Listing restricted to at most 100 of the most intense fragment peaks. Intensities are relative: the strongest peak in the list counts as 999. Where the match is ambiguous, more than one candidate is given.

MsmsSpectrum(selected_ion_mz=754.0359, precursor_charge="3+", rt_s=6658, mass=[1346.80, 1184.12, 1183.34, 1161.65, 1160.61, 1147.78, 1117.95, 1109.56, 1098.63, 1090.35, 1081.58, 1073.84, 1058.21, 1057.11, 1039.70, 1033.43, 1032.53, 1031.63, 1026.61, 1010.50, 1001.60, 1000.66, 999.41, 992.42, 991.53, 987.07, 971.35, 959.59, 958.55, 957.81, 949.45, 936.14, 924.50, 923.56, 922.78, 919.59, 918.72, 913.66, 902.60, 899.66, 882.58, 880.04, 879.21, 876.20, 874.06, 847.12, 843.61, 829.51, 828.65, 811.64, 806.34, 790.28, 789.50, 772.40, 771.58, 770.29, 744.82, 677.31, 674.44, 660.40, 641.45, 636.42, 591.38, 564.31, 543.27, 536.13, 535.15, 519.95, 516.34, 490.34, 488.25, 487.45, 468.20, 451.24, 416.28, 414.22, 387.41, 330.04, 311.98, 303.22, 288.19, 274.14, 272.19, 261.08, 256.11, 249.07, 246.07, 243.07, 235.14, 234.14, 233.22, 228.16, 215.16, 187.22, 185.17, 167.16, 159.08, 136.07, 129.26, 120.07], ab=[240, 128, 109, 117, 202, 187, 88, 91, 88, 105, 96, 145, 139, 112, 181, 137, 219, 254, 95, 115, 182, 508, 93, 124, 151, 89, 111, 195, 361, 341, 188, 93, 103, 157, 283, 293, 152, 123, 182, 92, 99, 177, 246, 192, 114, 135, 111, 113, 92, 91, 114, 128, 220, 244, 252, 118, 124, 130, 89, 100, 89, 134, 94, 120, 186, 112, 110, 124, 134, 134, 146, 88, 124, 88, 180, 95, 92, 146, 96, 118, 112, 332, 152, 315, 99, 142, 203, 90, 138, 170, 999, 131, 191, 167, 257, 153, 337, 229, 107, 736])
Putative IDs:
  FIYSGAFQWEELEEDIRK, very high
PTMs: none; Calculated mass: 2259.0848 Da; Intensity explained: 30%; Backbone bonds with an ion: 12 of 17; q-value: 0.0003; Protein match: Rho-related BTB domain-containing protein 3 (RHOBTB3, O94955); Precursor neutral mass: 2259.086 Da; Order taken from the database: Y3-G5, F7-Q8, E14-D15, R17-K18
Explained peaks: [(120.07, "immonium F"), (136.07, "immonium Y"), (159.08, "immonium W"), (233.22, "a2"), (261.08, "b2"), (303.22, "y2"), (416.28, "y3"), (660.40, "y5"), (789.50, "y6"), (811.64, "y12^2"), (847.12, "y13^2"), (902.60, "y7"), (1000.66, "y16^2"), (1031.63, "y8"), (1057.11, "y17^2"), (1160.61, "y9"), (1161.65, "y9 iso1"), (1346.80, "y10")]

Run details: The material is from Homo sapiens. Digestion enzyme: trypsin. Note that the data were acquired on Orbitrap Eclipse with HCD fragmentation. Fragments were measured at unit resolution, so match them within 0.5 m/z.